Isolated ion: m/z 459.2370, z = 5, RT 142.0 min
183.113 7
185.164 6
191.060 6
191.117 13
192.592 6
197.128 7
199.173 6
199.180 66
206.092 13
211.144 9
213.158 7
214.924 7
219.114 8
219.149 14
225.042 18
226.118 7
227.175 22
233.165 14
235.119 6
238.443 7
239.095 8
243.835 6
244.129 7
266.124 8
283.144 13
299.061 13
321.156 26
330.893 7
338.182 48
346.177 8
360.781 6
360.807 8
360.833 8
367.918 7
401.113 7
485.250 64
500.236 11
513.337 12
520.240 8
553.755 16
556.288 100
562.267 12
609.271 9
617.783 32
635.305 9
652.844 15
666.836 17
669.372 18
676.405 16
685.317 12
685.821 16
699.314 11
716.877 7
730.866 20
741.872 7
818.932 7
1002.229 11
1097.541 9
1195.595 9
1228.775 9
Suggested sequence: LLFDKENTPHHQYIAFYR (confidence 90%)
PTMs: none
Chemical formula: C108H154N28O28
Calculated mass: 2291.1487 Da
Precursor mass error: -0.1 ppm
Cleavages seen: 8 of 17
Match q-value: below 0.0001
Protein: magnesium chelatase (CT1955, H2VFJ5)
Species: Chlorobaculum tepidum
Neutral mass: 2291.149 Da
Assignments:
183.113 7 ?
185.164 6 ?
191.060 6 ?
191.117 13 internal AF-CO
192.592 6 ?
197.128 7 ?
199.173 6 ?
199.180 66 a2
206.092 13 ?
211.144 9 ?
213.158 7 ?
214.924 7 ?
219.114 8 internal AF
219.149 14 ?
225.042 18 ?
226.118 7 ?
227.175 22 b2
233.165 14 ?
235.119 6 internal PH
238.443 7 ?
239.095 8 ?
243.835 6 ?
244.129 7 internal DK
266.124 8 internal HQ
283.144 13 ?
299.061 13 ?
321.156 26 y2-NH3
330.893 7 ?
338.182 48 y2
346.177 8 ?
360.781 6 ?
360.807 8 ?
360.833 8 ?
367.918 7 ?
401.113 7 ?
485.250 64 y3
500.236 11 internal PHHQ
513.337 12 ?
520.240 8 internal FDKE
553.755 16 ?
556.288 100 y4
562.267 12 ?
609.271 9 ?
617.783 32 ?
635.305 9 ?
652.844 15 ?
666.836 17 b11++
669.372 18 y5
676.405 16 ?
685.317 12 ?
685.821 16 ?
699.314 11 ?
716.877 7 ?
730.866 20 b12++
741.872 7 ?
818.932 7 ?
1002.229 11 ?
1097.541 9 y8
1195.595 9 ?
1228.775 9 ?

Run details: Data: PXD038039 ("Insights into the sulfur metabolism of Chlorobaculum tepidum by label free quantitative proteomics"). The sample was taken from Chlorobaculum tepidum TLS. Proteins were digested with trypsin. The data were collected using HCD fragmentation.